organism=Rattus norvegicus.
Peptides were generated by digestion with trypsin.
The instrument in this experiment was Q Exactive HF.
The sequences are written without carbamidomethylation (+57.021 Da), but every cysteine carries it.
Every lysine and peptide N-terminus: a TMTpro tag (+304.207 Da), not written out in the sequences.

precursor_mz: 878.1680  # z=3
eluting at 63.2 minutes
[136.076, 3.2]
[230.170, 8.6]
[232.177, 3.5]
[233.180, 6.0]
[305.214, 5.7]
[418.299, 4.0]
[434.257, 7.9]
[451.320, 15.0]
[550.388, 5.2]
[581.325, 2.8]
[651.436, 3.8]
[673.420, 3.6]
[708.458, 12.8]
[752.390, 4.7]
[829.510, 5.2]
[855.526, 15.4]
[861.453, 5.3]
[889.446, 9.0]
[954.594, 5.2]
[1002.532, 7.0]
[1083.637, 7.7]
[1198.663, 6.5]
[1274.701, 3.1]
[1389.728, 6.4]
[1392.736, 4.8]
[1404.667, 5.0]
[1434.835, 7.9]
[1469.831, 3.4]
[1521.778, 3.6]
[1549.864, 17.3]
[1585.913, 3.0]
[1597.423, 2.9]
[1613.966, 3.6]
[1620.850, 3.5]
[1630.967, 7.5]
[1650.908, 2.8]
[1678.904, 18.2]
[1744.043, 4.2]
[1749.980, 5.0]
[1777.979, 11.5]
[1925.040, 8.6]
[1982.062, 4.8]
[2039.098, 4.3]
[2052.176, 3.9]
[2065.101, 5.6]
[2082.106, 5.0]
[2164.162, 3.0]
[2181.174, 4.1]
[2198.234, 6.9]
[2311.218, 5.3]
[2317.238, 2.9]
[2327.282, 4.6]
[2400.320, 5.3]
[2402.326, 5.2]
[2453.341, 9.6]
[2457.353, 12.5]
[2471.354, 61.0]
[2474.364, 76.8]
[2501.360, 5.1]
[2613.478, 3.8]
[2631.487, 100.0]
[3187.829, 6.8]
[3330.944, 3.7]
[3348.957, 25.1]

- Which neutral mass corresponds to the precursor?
  2631.482 Da, i.e. (m/z − 1.00728) × 3.

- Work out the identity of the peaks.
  {"451.32": "y1 +K", "550.39": "y2 +V", "651.44": "y3 +T", "708.46": "y4 +G", "855.53": "y5 +F", "954.59": "y6 +V", "1083.64": "y7 +E", "1198.66": "y8 +D", "1630.97": "y9 +K", "1744.04": "y10 +I", "2052.18": "y14", "434.26": "b1 +E", "581.33": "b2 +F", "752.39": "b5 +GGG", "889.45": "b6 +H", "1002.53": "b7 +I", "1434.84": "b8 +K", "1549.86": "b9 +D", "1678.90": "b10 +E", "1777.98": "b11 +V", "1925.04": "b12 +F", "1982.06": "b13 +G", "2065.10": "b14-H2O", "2164.16": "b15-H2O", "861.45": "a6", "1650.91": "a10", "1749.98": "a11", "305.21": "intact tag"}

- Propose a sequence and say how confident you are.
  EFGGGHIKDEVFGTVK - near certain, 99%

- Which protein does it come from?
  Twinfilin-1 (Twf1, Q5RJR2), residues 111 to 126.

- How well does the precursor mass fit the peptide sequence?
  The expected m/z is 878.1687, making the error -0.8 ppm.

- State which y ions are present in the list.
  y1, y2, y3, y4, y5, y6, y7, y8, y9, y10 and y14.